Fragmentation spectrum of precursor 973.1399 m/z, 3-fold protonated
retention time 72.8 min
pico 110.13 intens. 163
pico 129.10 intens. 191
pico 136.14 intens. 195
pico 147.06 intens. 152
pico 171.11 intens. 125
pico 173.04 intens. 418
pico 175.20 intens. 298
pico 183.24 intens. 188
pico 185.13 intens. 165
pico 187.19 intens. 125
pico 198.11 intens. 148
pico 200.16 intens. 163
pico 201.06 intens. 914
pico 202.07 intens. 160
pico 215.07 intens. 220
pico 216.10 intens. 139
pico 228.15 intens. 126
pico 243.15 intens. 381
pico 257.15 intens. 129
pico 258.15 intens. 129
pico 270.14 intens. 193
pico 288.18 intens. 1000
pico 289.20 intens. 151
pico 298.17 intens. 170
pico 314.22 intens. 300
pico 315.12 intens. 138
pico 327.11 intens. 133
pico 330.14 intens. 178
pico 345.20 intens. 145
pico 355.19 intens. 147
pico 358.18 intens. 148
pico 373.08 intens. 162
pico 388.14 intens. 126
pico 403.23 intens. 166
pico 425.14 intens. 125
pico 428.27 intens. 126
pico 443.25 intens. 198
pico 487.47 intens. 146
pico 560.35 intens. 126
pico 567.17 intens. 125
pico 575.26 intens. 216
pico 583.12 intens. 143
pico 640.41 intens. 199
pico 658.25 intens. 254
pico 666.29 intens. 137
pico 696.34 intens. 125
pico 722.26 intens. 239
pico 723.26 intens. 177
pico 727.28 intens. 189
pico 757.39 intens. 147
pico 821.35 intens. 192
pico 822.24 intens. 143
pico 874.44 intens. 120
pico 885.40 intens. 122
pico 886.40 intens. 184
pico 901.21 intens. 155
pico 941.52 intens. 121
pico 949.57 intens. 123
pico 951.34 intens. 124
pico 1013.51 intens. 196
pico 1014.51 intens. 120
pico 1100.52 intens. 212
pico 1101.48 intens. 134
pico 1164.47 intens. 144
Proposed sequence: AEIESNTVIC(+57.02)HGVETLSGAQVM(+15.99)ATDLR
P(correct): 90%
Mods: carbamidomethylation on C10 and oxidation on M22 | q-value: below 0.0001 | Observed mass: 2916.398 Da | Residues whose order the peaks leave open: A1-E2, S5-C10, H11-L16, S17-Q20, A23-T24
Fragment annotation:
- y2, 288.18
- b2, 201.06
- a2, 173.04
- b3, 314.22
- y1, 175.20
- y6, 722.26
- y5, 575.26
- b4, 443.25
- y2-H2O, 270.14
- y7, 821.35
- b7-H2O, 727.28
- y3, 403.23
- H immonium, 110.13
- y17(2+), 901.21
- y11, 1164.47
- b4-H2O, 425.14

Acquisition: Biological source: Salmonella phage SPN3US. The sample was digested using trypsin. The instrument was Orbitrap Fusion Lumos. Fragment tolerance: 0.5 m/z.